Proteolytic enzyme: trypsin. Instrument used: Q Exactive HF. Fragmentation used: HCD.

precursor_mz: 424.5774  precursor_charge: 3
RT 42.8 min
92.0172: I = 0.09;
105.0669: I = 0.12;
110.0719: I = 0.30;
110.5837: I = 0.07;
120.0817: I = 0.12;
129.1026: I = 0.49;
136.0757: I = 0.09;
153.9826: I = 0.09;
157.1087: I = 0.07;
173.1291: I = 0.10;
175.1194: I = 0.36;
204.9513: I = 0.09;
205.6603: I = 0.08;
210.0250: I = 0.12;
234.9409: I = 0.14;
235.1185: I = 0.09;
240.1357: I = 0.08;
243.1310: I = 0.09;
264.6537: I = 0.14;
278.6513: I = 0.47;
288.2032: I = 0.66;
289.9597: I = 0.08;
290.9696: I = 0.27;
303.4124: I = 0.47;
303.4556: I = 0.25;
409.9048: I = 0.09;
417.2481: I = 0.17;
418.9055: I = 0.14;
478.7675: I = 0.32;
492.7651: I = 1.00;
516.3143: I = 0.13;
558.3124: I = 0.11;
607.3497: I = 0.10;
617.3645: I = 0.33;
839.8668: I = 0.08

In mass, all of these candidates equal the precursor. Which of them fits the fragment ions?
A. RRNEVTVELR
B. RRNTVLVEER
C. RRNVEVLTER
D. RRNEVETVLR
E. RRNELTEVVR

RRNEVTVELR, choice A.

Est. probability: 99%
Interpreted peaks: b2++ 157.1087, y1 175.1194, b4++ 278.6513, y2 288.2032, y3 417.2481, p-NH3+++ 418.9055, b8++ 492.7651, y4 516.3143, y9++ 558.3124, y5 617.3645